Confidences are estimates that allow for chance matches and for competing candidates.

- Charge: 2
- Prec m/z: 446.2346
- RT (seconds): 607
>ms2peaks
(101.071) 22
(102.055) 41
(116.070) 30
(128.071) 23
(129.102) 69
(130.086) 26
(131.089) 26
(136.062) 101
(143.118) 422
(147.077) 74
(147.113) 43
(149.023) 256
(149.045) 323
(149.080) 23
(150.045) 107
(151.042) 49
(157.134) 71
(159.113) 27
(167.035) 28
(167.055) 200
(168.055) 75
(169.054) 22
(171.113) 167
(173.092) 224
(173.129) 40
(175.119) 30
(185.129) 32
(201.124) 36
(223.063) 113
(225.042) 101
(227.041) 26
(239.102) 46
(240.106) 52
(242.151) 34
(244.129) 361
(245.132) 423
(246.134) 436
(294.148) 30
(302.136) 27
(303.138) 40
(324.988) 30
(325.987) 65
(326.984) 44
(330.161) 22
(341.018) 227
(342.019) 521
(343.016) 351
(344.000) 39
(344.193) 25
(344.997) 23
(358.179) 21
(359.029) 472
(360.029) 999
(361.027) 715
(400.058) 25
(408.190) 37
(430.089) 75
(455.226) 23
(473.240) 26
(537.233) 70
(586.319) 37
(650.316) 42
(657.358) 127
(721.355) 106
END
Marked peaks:
102.06	imm. E
129.10	y1-H2O
130.09	y1-NH3
143.12	a2
147.11	y1
171.11	b2
242.15	b3
294.15	y2
344.19	y3-CH4SO
408.19	y3
537.23	y4
586.32	y5-CH4SO
650.32	y5
657.36	y6-CH4SO
721.36	y6
Best match: AVAIENM(ox)K
Match confidence: good, 90%
Mods: oxidation on M7; Chemical formula: C37H66N10O13S; Calculated mass: 890.4532 Da; Mass error: +1.7 ppm; Share of listed intensity explained: 15%; Bond coverage: 6 of 7; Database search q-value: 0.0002; Measured neutral mass: 890.455 Da

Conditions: Cleaved with trypsin. Fragmentation: HCD; instrument: Orbitrap Exploris 240.